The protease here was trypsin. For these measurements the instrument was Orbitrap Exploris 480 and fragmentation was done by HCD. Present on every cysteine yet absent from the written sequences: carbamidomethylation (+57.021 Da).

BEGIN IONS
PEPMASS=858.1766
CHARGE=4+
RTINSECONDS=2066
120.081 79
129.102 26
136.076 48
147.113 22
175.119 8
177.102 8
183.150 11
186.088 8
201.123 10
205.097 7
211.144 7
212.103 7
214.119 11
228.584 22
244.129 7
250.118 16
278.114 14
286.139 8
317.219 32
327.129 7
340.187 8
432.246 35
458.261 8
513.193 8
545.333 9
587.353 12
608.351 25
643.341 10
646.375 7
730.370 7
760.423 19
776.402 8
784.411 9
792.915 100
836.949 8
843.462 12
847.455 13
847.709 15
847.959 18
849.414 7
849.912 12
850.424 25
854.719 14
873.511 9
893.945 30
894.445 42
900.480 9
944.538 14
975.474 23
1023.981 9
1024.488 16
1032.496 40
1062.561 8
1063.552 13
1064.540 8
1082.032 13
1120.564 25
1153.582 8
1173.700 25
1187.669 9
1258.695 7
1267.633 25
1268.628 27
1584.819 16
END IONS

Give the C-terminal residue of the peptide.
Lysine, i.e. K.

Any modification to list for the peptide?
Yes, the peptide has deamidation on N29.

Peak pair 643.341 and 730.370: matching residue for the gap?
Here the gap is 87.029, a match for serine (S) with its residue mass of 87.032.

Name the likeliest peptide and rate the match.
DKITGQSLGYGFVNYSDPNDADKAINTLN[Deamidated]GLK
How sure: 0.99

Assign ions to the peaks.
- immonium F, 120.081
- y1-H2O, 129.102
- immonium Y, 136.076
- y1, 147.113
- int GF-CO, 177.102
- int GQ, 186.088
- int SL, 201.123
- int GF, 205.097
- int PN, 212.103
- int VN, 214.119
- b2, 244.129
- int NY-CO, 250.118
- int NY, 278.114
- int LN[Deamidated]G, 286.139
- y3, 317.219
- int DPN, 327.129
- b3-NH3, 340.187
- y4, 432.246
- b4, 458.261
- int PNDAD, 513.193
- y5, 545.333
- b6, 643.341
- y6, 646.375
- b7, 730.370
- y7, 760.423
- y15-NH3^2, 784.411
- y15^2, 792.915
- b8, 843.462
- y16^2, 850.424
- y8, 873.511
- y17^2, 893.945
- y17^2 13C, 894.445
- b9, 900.480
- y9, 944.538
- y18^2, 975.474
- y19-NH3^2, 1023.981
- y19-NH3^2 13C, 1024.488
- y19^2, 1032.496
- b10, 1063.552
- y20^2, 1082.032
- b11, 1120.564
- y11, 1187.669
- y12, 1258.695
- b12, 1267.633
- b12 13C, 1268.628
- y15, 1584.819

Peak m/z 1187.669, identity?
The ion observed at m/z 1187.669 is y11. It represents the last 11 residues (DKAINTLNGLK), charge 1+.